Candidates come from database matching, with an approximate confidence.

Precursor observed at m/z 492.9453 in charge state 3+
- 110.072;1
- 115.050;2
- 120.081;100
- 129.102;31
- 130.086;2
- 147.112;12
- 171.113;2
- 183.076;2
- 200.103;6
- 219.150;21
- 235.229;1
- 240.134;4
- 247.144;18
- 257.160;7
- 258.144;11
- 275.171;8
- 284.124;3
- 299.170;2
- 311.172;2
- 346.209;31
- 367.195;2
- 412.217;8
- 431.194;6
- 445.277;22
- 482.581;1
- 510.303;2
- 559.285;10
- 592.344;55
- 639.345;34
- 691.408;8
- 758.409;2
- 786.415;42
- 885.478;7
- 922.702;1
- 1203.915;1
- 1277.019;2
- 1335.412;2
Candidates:
  GGIKPGEFVFVAQK, probability 99%
Formula: C70H109N17O18; Calculated mass: 1475.8136 Da; Precursor mass error: +0.3 ppm; Cleavages seen: 9 of 13; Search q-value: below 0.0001; Protein: Uncharacterized protein (NVIE_029940, A0A060HV30); Residues: 11-24; Protein's organism: Nitrososphaera viennensis
Annotated peaks:
mz,ion
115.050,b2+
120.081,imm(F)
129.102,y1-H2O+
130.086,y1-NH3+
147.112,y1+
171.113,internal-GI
200.103,internal-AQ
247.144,b6-NH3++
257.160,y2-H2O+
258.144,y2-NH3+
275.171,y2+
284.124,internal-PGE
299.170,internal-VAQ
311.172,b7-H2O++
346.209,y3+
412.217,internal-KPGE
431.194,internal-PGEF
445.277,y4+
510.303,b6+
592.344,y5+
639.345,b7+
691.408,y6+
786.415,b8+
885.478,b9+

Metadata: The material is from Nitrososphaera viennensis EN76. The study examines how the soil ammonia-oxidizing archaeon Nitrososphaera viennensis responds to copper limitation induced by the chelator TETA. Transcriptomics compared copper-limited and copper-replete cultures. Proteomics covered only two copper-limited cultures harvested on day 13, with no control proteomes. The sample: strain: EN76; material: cells; treatment: copper limitation (TETA chelator); time: 13 days; extract: TRIzol protein extract. Protein cleavage by trypsin. The measurements were made on Q Exactive Plus. Where isotope peaks gave a fragment's charge, it was converted to its singly charged m/z.